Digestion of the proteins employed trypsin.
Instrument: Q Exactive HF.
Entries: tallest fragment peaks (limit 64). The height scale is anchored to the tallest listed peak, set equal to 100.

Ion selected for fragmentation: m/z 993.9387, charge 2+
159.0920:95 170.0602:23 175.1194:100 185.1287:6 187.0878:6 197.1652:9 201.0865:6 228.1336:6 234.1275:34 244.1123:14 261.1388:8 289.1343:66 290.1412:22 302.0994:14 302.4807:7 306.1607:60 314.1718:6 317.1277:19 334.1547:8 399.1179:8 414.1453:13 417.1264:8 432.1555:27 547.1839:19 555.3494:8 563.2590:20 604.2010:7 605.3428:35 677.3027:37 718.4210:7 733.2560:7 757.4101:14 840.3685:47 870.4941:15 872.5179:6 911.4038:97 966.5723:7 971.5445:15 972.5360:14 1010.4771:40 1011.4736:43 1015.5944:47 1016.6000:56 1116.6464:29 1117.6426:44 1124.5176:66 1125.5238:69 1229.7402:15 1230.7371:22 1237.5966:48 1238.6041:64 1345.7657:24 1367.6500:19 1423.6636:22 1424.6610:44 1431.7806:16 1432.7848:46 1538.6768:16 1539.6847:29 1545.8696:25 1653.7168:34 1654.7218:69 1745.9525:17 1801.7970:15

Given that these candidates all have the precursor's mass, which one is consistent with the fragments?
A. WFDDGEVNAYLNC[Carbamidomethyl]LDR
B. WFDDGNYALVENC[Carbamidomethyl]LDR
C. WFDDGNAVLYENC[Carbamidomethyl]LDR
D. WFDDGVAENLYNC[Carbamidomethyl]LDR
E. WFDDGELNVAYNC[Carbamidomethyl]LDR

The answer is E. Matching the b and y ions to the spectrum gives 9 for A, 8 for B, 8 for C, 9 for D and 13 for E.

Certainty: 99%
What each peak is: 159.0920 [imm. W], 175.1194 [y1], 290.1412 [y2], 302.0994 [int DGE], 306.1607 [a2], 334.1547 [b2], 417.1264 [int DDGE], 563.2590 [y4], 677.3027 [y5], 840.3685 [y6], 911.4038 [y7], 1010.4771 [y8], 1011.4736 [y8 isotope], 1124.5176 [y9], 1125.5238 [y9 isotope], 1237.5966 [y10], 1238.6041 [y10 isotope], 1423.6636 [y12], 1538.6768 [y13], 1653.7168 [y14]
Probably mixed in: KLAELSDITPSLLPGYLR (2+), giving 555.3494 [b5], 605.3428 [y5], 718.4210 [y6], 757.4101 [b7], 870.4941 [b8], 971.5445 [b9], 1015.5944 [y9], 1116.6464 [y10], 1431.7806 [y13]